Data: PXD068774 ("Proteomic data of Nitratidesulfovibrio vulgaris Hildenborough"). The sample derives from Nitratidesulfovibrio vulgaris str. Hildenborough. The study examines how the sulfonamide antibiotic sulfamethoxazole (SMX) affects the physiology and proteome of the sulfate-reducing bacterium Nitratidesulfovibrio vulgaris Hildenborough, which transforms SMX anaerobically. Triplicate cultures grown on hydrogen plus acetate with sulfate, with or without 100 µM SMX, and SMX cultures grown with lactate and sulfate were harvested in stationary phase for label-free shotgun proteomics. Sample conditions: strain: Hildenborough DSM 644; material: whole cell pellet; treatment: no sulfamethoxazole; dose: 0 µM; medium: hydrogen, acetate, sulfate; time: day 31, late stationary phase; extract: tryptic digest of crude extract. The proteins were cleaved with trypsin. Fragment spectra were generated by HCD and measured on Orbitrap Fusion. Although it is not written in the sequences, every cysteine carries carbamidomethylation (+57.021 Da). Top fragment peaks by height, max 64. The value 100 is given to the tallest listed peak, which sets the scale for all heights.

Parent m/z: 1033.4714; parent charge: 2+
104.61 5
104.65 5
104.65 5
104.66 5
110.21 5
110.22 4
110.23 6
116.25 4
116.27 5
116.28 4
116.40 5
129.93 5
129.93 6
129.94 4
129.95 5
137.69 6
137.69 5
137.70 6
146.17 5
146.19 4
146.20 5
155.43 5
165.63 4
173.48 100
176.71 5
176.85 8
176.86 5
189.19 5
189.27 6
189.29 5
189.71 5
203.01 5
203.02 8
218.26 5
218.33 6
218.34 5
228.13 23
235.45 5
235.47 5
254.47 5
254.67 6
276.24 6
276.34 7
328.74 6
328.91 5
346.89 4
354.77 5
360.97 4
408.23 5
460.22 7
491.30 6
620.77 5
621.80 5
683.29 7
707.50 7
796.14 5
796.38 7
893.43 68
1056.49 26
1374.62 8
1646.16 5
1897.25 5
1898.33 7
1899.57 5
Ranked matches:
#1 LNYSVDGNFYPLGSCTMK, probability 90%
Error: -0.1 ppm
Cleavages seen: 5 of 17
Source protein: glycine dehydrogenase (aminomethyl-transferring) (gcvPB, Q72C60)
Protein positions: 58-75
Organism: Nitratidesulfovibrio vulgaris
Precursor neutral mass: 2064.928 Da
Residues the ladder does not order: L1-N2, Y3-D6, G7-F9, P11-L12, G13-K18
Explained peaks: y6 = 683.29; y8 +PL = 893.43; y9 +Y = 1056.49; y12 +GNF = 1374.62; b2 +LN = 228.13; b4-H2O = 460.22